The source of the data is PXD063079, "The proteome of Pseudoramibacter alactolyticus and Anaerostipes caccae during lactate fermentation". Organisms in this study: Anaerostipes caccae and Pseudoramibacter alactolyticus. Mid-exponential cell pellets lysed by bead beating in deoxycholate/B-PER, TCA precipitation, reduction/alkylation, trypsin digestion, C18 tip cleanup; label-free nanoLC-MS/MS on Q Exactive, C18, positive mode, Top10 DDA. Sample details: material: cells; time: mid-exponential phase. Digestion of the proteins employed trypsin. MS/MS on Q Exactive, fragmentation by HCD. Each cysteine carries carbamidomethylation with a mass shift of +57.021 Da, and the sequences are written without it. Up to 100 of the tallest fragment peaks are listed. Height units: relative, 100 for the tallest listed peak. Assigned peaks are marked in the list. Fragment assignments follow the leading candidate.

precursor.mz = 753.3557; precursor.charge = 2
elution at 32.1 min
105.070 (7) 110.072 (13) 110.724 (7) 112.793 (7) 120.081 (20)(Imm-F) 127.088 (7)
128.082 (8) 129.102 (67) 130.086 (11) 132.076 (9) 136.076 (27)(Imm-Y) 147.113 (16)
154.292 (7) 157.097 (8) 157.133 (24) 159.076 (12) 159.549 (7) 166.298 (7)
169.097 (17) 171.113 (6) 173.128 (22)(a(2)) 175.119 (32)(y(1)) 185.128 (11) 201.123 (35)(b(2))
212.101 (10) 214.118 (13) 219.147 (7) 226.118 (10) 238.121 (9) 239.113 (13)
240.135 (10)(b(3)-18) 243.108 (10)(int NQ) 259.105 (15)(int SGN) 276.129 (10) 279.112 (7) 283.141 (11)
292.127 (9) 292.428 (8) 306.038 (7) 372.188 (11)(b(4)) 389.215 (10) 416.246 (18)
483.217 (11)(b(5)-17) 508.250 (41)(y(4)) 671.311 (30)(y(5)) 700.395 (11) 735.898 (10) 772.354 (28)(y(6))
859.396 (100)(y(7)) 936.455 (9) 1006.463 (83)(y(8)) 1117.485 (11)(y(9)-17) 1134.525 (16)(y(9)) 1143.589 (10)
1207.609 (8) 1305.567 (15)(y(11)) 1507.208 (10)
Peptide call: LSGNQFSTYGFER
Confidence: almost certain
Other candidates: n/a
Mods: none
Error: +1.5 ppm
Explained intensity: 53%
Bond coverage: 8 of 12
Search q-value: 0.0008
Species: Pseudoramibacter alactolyticus
Measured neutral mass: 1504.697 Da
Order not fixed by the main ion series: L1-S2, G3-N4, G10-E12